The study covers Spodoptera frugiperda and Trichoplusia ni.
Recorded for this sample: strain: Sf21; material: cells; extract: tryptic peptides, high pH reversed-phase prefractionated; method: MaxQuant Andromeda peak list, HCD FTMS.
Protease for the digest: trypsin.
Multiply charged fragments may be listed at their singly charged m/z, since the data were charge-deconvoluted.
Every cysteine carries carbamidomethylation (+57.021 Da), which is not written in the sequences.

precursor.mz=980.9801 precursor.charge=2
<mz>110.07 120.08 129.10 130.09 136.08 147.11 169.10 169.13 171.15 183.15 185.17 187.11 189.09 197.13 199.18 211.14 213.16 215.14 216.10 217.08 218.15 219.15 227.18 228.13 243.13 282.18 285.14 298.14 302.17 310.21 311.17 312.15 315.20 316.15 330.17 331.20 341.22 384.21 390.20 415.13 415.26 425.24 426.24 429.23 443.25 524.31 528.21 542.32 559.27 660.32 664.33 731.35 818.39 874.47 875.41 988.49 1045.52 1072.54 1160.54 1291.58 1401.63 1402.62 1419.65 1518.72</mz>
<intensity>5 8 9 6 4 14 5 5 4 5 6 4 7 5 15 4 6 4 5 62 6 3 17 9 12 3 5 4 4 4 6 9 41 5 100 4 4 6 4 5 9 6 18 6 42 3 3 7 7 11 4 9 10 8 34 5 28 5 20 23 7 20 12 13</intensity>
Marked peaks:
* 147.11 = y1
* 218.15 = y2
* 315.20 = y3
* 559.27 = y5
* 660.32 = y6
* 731.35 = y7
* 818.39 = y8
* 875.41 = y9
* 988.49 = y10
* 1045.52 = y11
* 1160.54 = y12
* 1291.58 = y13
* 1419.65 = y14
* 1518.72 = y15
* 217.08 = b2
* 330.17 = b3
* 443.25 = b4
* 542.32 = b5
* 129.10 = y1-H2O
* 130.09 = y1-NH3
* 426.24 = y4-H2O
* 1401.63 = y14-H2O
* 1402.62 = y14-NH3
* 312.15 = b3-H2O
* 425.24 = b4-H2O
* 524.31 = b5-H2O
* 189.09 = a2
* 302.17 = a3
* 415.26 = a4
* 169.10 = int(PA)
* 185.17 = int(LV-CO)
* 199.18 = int(LL-CO)
* 213.16 = int(LV)
* 215.14 = int(EL-CO)
* 216.10 = int(GSA)
* 227.18 = int(LL)
* 228.13 = int(VQ)
* 243.13 = int(EL)
* 298.14 = int(EPA)
* 341.22 = int(LVQ)
Proposed peptides: {"SELLVQMDGLGSATDEPAK": 0.99}
Elemental formula: C82H137N21O32S
Calculated monoisotopic mass: 1959.9459 Da
Error: -0.1 ppm
Explained intensity: 85%
Cleavages seen: 16 of 18
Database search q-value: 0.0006
Measured neutral mass: 1959.946 Da
Residues whose order the peaks leave open: S1-E2, D15-E16